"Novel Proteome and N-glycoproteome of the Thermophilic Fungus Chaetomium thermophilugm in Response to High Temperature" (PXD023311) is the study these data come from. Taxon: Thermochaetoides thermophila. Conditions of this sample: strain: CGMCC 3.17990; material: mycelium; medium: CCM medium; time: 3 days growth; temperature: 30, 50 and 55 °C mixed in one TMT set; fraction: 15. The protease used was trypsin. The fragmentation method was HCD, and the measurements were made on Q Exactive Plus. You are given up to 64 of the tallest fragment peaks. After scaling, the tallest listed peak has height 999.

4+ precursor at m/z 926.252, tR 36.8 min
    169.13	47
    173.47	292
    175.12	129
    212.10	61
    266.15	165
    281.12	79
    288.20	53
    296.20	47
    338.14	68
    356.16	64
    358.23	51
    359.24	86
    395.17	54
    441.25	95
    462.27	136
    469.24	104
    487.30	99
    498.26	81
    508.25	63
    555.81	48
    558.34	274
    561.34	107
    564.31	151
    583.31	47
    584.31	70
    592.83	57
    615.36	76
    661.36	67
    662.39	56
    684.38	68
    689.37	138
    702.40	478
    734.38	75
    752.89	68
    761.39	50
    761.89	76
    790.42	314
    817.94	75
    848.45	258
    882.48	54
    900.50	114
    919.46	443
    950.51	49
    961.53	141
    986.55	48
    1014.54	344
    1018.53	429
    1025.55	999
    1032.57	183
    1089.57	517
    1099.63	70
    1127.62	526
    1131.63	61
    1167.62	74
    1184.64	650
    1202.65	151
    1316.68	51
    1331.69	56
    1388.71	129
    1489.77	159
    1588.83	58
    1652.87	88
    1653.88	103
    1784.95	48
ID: (+229.16)-QSLGSPTNLGPGGSGLPPAPVVTGEIAVETMAQALR
Confidence: 0.99
Modifications: a TMT 6/10/11-plex tag on the N-terminus
Monoisotopic mass: 3700.9661 Da
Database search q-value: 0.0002
Protein: Uncharacterized protein (CTHT_0062390, G0SE46)
Protein positions: 334-369
Organism: Chaetomium thermophilum
Observed mass: 3700.979 Da
Annotation: y1 at 175.12 | int. GPG at 212.10 | int. PPA at 266.15 | y2 at 288.20 | int. PVV at 296.20 | int. PGGSG at 356.16 | b1 at 358.23 | y3 at 359.24 | int. PPAPV at 462.27 | int. PGGSGL at 469.24 | y4 at 487.30 | int. PPAPVV at 561.34 | int. PVVTGE at 583.31 | y11-H2O 2+ at 592.83 | b4 at 615.36 | b5-H2O at 684.38 | y6 at 689.37 | b5 at 702.40 | y7 at 790.42 | b7-H2O at 882.48 | b7 at 900.50 | y8 at 919.46 | a8 at 986.55 | b8 at 1014.54 | y9 at 1018.53 | y20 2+ at 1025.55 | y10 at 1089.57 | a9 at 1099.63 | b9 at 1127.62 | b10-NH3 at 1167.62 | b10 at 1184.64 | y11 at 1202.65 | y12 at 1331.69 | y13 at 1388.71 | y14 at 1489.77 | y15 at 1588.83 | b16 at 1652.87 | b16 iso1 at 1653.88 | y17 at 1784.95